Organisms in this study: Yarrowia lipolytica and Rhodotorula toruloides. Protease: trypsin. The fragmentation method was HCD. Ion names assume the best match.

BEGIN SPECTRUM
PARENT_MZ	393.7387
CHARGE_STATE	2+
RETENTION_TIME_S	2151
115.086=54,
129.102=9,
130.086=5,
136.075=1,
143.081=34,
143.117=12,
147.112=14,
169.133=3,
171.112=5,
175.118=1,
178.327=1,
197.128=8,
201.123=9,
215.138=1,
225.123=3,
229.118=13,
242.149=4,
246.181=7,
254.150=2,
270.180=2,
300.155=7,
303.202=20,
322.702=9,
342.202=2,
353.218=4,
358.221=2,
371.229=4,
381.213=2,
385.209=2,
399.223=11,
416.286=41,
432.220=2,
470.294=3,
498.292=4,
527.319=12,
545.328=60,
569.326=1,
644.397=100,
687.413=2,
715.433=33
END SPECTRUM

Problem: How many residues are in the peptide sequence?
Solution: 8 residues.

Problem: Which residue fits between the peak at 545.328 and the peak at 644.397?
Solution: The residue mass of valine (V) is 99.068, which matches the gap of 99.069.

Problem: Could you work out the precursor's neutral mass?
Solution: First m/z − 1.00728, then × 2: 785.463 Da.

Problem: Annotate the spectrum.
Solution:
* 147.112 = y(1)
* 246.181 = y(2)
* 303.202 = y(3)
* 416.286 = y(4)
* 545.328 = y(5)
* 644.397 = y(6)
* 322.702 = y(6) 2+
* 715.433 = y(7)
* 358.221 = y(7) 2+
* 143.081 = b(2)
* 242.149 = b(3)
* 129.102 = y(1)-H2O
* 130.086 = y(1)-NH3
* 527.319 = y(5)-H2O
* 115.086 = a(2)
* 143.117 = AV-CO internal
* 171.112 = AV internal
* 201.123 = VE-CO internal
* 229.118 = VE internal
* 270.180 = LGV internal
* 300.155 = AVE internal
* 342.202 = VEL internal
* 399.223 = VELG internal

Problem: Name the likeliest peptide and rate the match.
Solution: AAVELGVK
How sure: confident
Close rivals: none found